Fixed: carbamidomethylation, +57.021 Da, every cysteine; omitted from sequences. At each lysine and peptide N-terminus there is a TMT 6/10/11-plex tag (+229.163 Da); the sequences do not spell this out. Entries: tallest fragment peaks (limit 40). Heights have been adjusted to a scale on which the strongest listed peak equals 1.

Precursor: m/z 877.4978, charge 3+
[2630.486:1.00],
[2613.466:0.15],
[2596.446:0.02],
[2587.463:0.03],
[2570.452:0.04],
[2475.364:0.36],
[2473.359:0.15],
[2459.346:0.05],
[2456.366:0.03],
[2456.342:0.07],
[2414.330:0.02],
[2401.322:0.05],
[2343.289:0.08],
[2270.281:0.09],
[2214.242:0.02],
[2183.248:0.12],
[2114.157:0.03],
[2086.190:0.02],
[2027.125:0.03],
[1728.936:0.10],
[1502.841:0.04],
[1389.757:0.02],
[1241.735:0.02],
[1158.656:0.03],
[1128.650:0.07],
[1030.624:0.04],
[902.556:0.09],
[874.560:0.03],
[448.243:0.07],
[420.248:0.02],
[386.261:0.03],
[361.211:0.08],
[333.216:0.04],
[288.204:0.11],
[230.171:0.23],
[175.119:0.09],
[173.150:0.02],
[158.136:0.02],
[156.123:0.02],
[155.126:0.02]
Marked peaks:
* 175.119 = y(1) +R
* 288.204 = y(2) +I
* 1030.624 = y(6)
* 1389.757 = y(9) +TEE
* 1502.841 = y(10) +L
* 2183.248 = y(14)
* 2270.281 = y(15) +S
* 361.211 = b(1) +M
* 448.243 = b(2) +S
* 902.556 = b(4) +PK
* 1128.650 = b(6) +PE
* 1241.735 = b(7) +L
* 1728.936 = b(11)
* 2086.190 = b(12) +K
* 2214.242 = b(13) +Q
* 2343.289 = b(14) +E
* 2456.366 = b(15) +I
* 333.216 = a(1)
* 420.248 = a(2)
* 874.560 = a(4)
* 2630.486 = precursor
* 230.171 = whole tag
Leading candidate: MSPKPELTEEQKQEIR
Chance of being right: 99%
Runners-up: none found
Modified residues: only the fixed ones
Calculated monoisotopic mass: 2629.4718 Da
Mass error: -0.1 ppm
Intensity explained: 68%
Bond coverage: 11 of 15
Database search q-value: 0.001
Measured neutral mass: 2629.472 Da
Stretches of unproven order: P3-K4, P5-E6, T8-E10

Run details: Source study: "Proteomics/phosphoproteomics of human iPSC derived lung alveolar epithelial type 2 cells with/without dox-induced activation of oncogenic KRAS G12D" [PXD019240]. Organism: Homo sapiens. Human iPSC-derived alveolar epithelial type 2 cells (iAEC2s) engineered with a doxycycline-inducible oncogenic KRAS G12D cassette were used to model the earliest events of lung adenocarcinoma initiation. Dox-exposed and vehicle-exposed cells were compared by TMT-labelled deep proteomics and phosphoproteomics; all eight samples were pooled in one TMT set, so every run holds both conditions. Sample conditions: strain: iPSC line with NKX2-1 GFP and SFTPC tdTomato reporters; material: iPSC-derived alveolar epithelial type 2 cells; genotype: doxycycline-inducible KRAS G12D in AAVS1; extract: whole proteome; tmt mix: doxycycline vs vehicle. Enzymatic digestion was performed using trypsin. Mass spectrometer: Q Exactive HF-X. Fragment m/z values are singly charged equivalents where a charge could be assigned, and as recorded otherwise.